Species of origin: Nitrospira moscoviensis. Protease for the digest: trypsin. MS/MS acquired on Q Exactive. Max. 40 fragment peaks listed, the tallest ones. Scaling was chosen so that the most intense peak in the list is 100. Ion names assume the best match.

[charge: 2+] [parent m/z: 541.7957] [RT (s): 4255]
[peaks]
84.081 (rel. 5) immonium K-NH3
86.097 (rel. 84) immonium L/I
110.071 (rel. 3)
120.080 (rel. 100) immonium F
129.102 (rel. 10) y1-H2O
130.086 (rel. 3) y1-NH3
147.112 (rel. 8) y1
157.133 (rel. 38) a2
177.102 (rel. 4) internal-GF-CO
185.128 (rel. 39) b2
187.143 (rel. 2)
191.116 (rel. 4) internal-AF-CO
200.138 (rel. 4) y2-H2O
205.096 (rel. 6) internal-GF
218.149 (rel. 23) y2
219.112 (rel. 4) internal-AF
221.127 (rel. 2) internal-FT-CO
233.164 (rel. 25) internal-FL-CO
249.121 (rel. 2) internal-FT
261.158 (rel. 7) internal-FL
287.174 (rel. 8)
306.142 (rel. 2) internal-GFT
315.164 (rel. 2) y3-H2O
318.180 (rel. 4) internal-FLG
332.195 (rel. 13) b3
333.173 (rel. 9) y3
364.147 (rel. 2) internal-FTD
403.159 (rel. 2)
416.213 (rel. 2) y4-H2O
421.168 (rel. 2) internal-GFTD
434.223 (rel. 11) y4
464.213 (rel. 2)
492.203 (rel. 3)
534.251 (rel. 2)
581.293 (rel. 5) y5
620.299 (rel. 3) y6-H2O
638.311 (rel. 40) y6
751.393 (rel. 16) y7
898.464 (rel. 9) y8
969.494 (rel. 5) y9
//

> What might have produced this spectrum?
LAFLGFTDAK [99%]

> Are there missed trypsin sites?
The peptide contains none.

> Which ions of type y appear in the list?
y1, y2, y3, y4, y5, y6, y7, y8 and y9.